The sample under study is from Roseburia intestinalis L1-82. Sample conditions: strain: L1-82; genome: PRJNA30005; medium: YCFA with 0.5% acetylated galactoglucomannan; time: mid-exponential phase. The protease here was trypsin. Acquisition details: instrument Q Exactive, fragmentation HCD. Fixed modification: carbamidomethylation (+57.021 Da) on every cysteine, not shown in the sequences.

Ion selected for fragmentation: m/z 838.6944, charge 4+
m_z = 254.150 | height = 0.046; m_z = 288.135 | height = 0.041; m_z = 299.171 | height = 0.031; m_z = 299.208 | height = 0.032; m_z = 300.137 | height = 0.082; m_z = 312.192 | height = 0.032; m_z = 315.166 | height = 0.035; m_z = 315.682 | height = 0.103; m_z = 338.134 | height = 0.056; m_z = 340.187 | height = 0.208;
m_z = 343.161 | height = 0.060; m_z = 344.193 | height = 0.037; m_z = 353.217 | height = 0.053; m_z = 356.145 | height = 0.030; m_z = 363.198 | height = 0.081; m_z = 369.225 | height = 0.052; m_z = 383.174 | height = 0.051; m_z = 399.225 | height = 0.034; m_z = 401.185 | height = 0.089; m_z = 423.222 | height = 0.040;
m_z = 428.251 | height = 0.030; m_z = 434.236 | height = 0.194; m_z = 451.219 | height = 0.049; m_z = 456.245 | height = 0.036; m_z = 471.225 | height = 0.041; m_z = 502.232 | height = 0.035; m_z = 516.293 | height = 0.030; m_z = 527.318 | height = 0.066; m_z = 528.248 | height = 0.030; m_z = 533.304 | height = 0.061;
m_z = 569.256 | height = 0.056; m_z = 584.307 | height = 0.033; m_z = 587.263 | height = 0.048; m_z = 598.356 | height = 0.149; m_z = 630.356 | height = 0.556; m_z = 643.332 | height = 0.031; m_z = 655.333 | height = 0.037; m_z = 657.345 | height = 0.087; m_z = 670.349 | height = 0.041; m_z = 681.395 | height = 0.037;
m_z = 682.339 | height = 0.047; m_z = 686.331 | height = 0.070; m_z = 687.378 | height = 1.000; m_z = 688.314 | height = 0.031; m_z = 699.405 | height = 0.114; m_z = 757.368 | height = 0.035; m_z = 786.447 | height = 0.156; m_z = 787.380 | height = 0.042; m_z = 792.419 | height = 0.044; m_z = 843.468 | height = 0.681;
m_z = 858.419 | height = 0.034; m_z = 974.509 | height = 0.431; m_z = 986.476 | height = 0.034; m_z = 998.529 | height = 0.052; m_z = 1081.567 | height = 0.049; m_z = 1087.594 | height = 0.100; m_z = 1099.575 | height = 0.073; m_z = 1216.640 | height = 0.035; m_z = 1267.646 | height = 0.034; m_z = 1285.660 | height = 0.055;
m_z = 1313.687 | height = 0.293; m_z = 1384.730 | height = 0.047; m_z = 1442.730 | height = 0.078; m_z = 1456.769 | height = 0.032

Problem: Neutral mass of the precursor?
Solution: The calculation (m/z − 1.00728) × 4 returns 3350.748 Da.

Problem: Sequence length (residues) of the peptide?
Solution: It has 34 residues.

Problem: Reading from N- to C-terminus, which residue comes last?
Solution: Arginine, written R.

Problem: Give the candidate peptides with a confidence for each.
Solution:
1. AKELGVTPMATWVAGALGGVEPEIMGVGPVASTR | almost certain, 99%

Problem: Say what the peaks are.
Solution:
y3 363.198
y4 434.236
y5 533.304
y6 630.356
y6++ 315.682
y7 687.378
y7++ 344.193
y8 786.447
y9 843.468
y10 974.509
y11 1087.594
y12 1216.640
y13 1313.687
y13++ 657.345
y14 1442.730
b6 598.356
b7 699.405
b10 998.529
b11 1099.575
b12 1285.660
b12++ 643.332
b13 1384.730
b16++ 792.419
y7-NH3 670.349
b7-H2O 681.395
b11-H2O 1081.567
b12-H2O 1267.646
int(VGP) 254.150
int(TW) 288.135
int(VAGA) 299.171
int(PMA) 300.137
int(EPE-H2O) 338.134
int(PEI) 340.187
int(GGVE) 343.161
int(VGPV) 353.217
int(EPE) 356.145
int(ELGV) 399.225
int(TPMA) 401.185
int(KELG) 428.251
int(PVAST) 456.245
int(PEIM) 471.225
int(PEIMG) 528.248
int(PMATW) 587.263
int(PMATWV) 686.331

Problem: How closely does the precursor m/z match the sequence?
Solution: A theoretical m/z of 838.6914 puts the error at +3.5 ppm.

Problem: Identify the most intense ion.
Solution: That's y7 at m/z 687.378, in other words the last 7 residues (GPVASTR), charge 1+.